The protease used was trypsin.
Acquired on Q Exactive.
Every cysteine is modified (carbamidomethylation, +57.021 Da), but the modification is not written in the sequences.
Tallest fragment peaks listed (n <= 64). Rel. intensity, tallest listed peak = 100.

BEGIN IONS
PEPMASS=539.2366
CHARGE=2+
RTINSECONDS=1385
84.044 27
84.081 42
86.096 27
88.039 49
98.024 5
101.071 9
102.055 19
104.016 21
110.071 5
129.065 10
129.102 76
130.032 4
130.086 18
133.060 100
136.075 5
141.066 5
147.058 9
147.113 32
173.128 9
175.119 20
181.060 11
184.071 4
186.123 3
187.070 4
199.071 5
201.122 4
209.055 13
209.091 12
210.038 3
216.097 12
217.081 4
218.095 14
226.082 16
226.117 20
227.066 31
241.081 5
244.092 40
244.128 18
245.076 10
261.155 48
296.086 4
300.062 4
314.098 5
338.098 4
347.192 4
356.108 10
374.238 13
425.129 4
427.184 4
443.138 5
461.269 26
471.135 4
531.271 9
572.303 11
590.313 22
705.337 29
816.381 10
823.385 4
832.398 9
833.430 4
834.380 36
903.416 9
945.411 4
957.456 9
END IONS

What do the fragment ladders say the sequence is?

Precursor record: m/z 539.2366 | charge 2+ | neutral mass 1076.459 Da.

y ladder (C-terminus first), start = water + proton (19.018):
y1 147.113: +128.095 = K
y2 261.155: +114.042 = N
y3 374.238: +113.083 = L/I
y4 461.269: +87.031 = S
y5 590.313: +129.044 = E
y6 705.337: +115.024 = D
y7 834.380: +129.043 = E
The whole peptide (MH+) lies 243.09 above the last y ion, matching perhaps D + Q, or E + N, or G + W (order unknown)

Reading, N- to C-terminus: (243.09 Da)EDESLNK (unresolved stretches are given as masses). Mass does not tell L from I, so L stands for either.

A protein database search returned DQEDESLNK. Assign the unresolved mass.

DQ accounts for the 243.09 gap (calc. 243.086).
Peptide mass: 1076.462 Da (calculated).

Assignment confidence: confident, 99%
Peaks accounted for: 84.04: imm(E-H2O) | 84.08: imm(K-NH3) | 86.10: imm(L/I) | 88.04: a1+ | 101.07: imm(Q) | 102.06: imm(E) | 129.10: y1-H2O+ | 130.09: y1-NH3+ | 147.11: y1+ | 173.13: int SL-CO | 199.07: int ES-H2O | 201.12: int SL | 216.10: a2+ | 217.08: int ES | 226.08: b2-H2O+ | 227.07: b2-NH3+ | 244.09: b2+ | 244.13: y2-NH3+ | 245.08: int ED | 261.16: y2+ | 356.11: b3-NH3+ | 374.24: y3+ | 461.27: y4+ | 471.14: b4-NH3+ | 572.30: y5-H2O+ | 590.31: y5+ | 705.34: y6+ | 834.38: y7+ | 945.41: y8-NH3+